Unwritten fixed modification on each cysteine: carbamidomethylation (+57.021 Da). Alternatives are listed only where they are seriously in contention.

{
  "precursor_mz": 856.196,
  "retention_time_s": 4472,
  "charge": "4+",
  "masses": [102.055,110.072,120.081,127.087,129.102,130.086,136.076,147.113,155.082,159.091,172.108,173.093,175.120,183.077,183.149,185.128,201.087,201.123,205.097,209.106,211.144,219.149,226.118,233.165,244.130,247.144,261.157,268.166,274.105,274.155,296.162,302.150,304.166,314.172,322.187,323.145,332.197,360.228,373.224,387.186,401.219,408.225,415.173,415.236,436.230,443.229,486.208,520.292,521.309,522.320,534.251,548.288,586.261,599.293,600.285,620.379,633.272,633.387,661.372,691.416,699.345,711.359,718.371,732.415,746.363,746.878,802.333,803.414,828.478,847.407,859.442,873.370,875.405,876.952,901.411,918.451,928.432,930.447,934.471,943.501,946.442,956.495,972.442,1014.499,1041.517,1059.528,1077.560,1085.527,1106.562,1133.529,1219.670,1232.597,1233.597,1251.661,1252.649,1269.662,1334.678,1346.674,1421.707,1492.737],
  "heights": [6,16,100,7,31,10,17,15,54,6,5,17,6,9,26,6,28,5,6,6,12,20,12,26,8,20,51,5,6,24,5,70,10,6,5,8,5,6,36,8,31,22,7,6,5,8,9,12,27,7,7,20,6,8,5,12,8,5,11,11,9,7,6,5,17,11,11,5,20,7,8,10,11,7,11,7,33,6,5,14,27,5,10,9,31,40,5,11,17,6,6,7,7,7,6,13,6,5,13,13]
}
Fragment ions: 102.055 [a1], 110.072 [imm H], 120.081 [imm F], 127.087 [int. PG-CO], 129.102 [y1-H2O], 130.086 [y1-NH3], 136.076 [imm Y], 147.113 [y1], 155.082 [int. PG], 173.093 [a2], 183.077 [b2-H2O], 183.149 [int. LP-CO], 185.128 [int. AL], 201.087 [b2], 205.097 [int. GF], 211.144 [int. LP], 219.149 [int. FV-CO], 244.130 [y2-NH3], 247.144 [int. FV], 261.157 [y2], 268.166 [int. LPG], 274.105 [int. ASD], 296.162 [b3-H2O], 302.150 [int. PGF], 304.166 [int. GFV], 314.172 [b3], 322.187 [int. HAL], 323.145 [int. NHA], 332.197 [int. ALF], 360.228 [int. VFL], 387.186 [int. LASD], 401.219 [int. PGFV], 408.225 [y3], 415.173 [int. YNH], 415.236 [int. LPGF], 436.230 [int. NHAL], 443.229 [b4-H2O], 486.208 [int. YNHA], 521.309 [y4], 548.288 [int. PGFVF], 620.379 [y5], 661.372 [int. PGFVFL], 691.416 [y6], 711.359 [y12²⁺], 718.371 [y19³⁺], 746.878 [y13²⁺], 803.414 [y14²⁺], 828.478 [y7], 847.407 [a7], 875.405 [b7], 876.952 [y15²⁺], 918.451 [a8], 928.432 [b8-H2O], 943.501 [y8], 946.442 [b8], 1041.517 [b9-H2O], 1059.528 [b9], 1106.562 [y9], 1251.661 [b11-H2O], 1252.649 [b11-NH3], 1269.662 [b11], 1334.678 [y11], 1421.707 [y12], 1492.737 [y13]
ID: EALFYNHALPLPGFVFLASDIYDHAVLFNK
Confidence: almost certain, 99%
Competing matches: n/a
Molecular formula: C166H237N37O42 | Monoisotopic mass: 3420.7547 Da | Intensity explained: 76% | Source protein: Nucleotide sugar transporter SLC35B4 (SLC35B4, Q969S0) | Location: 194-223 | Measured neutral mass: 3420.755 Da | Stretches of unproven order: E1-A2, F4-H7, P10-L11, P12-V15, D20-I21

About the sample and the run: The sample originates from Homo sapiens. Sample details: material: ejaculated spermatozoa. Enzymatic digestion was performed using trypsin. Fragmentation = HCD.